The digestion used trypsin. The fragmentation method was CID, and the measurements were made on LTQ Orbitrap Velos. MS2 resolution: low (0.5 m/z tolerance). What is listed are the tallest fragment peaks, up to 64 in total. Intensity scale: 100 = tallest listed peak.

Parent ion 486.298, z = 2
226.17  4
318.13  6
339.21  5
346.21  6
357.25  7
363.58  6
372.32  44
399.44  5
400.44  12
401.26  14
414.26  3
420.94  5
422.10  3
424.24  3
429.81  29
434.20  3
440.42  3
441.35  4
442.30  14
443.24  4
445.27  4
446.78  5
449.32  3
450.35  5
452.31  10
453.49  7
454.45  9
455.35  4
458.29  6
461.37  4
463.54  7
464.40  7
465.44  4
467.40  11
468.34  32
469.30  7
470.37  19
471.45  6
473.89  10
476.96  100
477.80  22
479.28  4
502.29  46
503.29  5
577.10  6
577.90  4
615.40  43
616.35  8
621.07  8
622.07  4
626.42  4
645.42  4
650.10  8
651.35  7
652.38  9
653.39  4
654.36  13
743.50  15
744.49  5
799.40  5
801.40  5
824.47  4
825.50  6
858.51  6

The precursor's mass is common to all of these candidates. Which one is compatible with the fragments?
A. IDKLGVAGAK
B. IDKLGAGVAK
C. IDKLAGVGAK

Answer: A, IDKLGVAGAK. b and y ions that find a matching peak: 12 for A, 10 for B and 9 for C.

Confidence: confident, 99%
Annotation:
y4	346.21
y5	445.27
y6	502.29
y7	615.40
y8	743.50
y8++	372.32
y9	858.51
y9++	429.81
b3	357.25
b4	470.37
b6	626.42
b9	825.50
b3-H2O	339.21
b4-H2O	452.31
a4	442.30
p-H2O++	476.96
b4 isotope	471.45
y6 isotope	503.29
y7 isotope	616.35
y8 isotope	744.49